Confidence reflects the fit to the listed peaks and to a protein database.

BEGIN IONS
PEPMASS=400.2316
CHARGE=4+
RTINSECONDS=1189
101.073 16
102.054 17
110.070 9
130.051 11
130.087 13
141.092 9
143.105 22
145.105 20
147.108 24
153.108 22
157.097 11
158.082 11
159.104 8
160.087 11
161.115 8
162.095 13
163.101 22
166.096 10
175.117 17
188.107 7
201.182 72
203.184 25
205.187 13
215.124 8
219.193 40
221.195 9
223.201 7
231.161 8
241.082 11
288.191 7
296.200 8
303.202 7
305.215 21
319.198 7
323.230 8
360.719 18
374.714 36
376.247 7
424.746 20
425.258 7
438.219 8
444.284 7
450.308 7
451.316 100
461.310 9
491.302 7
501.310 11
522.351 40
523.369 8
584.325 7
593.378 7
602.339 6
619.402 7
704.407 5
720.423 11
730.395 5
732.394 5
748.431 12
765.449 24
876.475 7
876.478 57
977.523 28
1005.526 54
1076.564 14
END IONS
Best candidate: (itraq8)-RGTEQEAAK(itraq8) - almost certain
Mods: an iTRAQ 8-plex tag on the N-terminus and an iTRAQ 8-plex tag on K9 | Molecular formula: C53[13C]14H116N20[15N]2O22 | Precursor error: -4.5 ppm | Intensity explained: 37% | Protein's organism: Homo sapiens | Observed mass: 1596.897 Da
Identified fragments: 102.054 imm(E); 231.161 b1^2; 374.714 b4^2; 451.316 y1; 461.310 b1; 501.310 b2-17; 522.351 y2; 720.423 a4; 748.431 b4; 876.478 b5; 977.523 a6; 1005.526 b6; 1076.564 b7

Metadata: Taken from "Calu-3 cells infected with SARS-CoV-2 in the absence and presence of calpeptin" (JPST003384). Biological source: Homo sapiens. Sample conditions: strain: Calu-3; material: cells. Proteolysis was carried out with trypsin. Instrument used: TripleTOF 5600.